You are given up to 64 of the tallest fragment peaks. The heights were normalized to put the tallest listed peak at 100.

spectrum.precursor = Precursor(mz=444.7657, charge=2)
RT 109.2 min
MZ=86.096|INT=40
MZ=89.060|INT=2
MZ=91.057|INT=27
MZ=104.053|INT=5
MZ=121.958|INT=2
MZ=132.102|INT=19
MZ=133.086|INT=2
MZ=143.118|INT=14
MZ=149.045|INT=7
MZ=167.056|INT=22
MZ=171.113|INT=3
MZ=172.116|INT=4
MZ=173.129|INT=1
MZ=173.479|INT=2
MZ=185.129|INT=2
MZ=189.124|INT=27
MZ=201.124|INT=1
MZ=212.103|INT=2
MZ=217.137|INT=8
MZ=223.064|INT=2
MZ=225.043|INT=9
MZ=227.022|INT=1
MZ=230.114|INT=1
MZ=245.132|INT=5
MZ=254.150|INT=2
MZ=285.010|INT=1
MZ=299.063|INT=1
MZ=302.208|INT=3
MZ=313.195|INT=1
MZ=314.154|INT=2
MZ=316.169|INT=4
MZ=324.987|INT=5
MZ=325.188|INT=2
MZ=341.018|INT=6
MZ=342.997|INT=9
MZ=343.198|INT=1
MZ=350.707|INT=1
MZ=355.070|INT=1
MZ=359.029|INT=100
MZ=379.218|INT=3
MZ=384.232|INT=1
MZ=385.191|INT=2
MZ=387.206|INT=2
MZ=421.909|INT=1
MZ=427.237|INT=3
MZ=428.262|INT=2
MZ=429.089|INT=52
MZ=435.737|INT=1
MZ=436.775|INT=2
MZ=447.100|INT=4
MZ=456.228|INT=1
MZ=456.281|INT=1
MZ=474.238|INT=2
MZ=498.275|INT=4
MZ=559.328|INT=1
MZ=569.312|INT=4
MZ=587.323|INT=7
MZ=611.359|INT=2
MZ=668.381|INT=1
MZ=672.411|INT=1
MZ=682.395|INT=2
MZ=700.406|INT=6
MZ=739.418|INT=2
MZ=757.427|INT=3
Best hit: MLAASLLGL (fair, 70%) or SLAAMLIGI (speculative, 25%)
Neutral mass: 887.517 Da
Ion assignments for the leading candidate:
86.096 immonium L/I
104.053 immonium M
132.102 y1
171.113 y2-H2O
189.124 y2
212.103 int AAS-H2O
217.137 a2
230.114 int AAS
245.132 b2
302.208 y3
316.169 b3
343.198 int LAAS
387.206 b4
456.228 b5-H2O
474.238 b5
559.328 a6
569.312 b6-H2O
587.323 b6
672.411 a7
682.395 b7-H2O
700.406 b7
739.418 b8-H2O
757.427 b8

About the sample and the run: Sample source (organism): Homo sapiens. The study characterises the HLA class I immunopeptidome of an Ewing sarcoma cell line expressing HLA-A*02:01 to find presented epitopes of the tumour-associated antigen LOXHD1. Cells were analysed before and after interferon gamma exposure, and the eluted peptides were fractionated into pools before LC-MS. Recorded for this sample: run type: fraction series; strain: SK-N-MC expressing HLA-A*02:01; material: cells; health: Ewing sarcoma; treatment: interferon gamma; dose: 100 IU/mL; time: 24 h; extract: HLA class I peptides (bb7.2 immunoprecipitation); fraction: 2. No protease was added before measurement. Tandem mass spectra were obtained on Orbitrap Fusion by means of HCD fragmentation.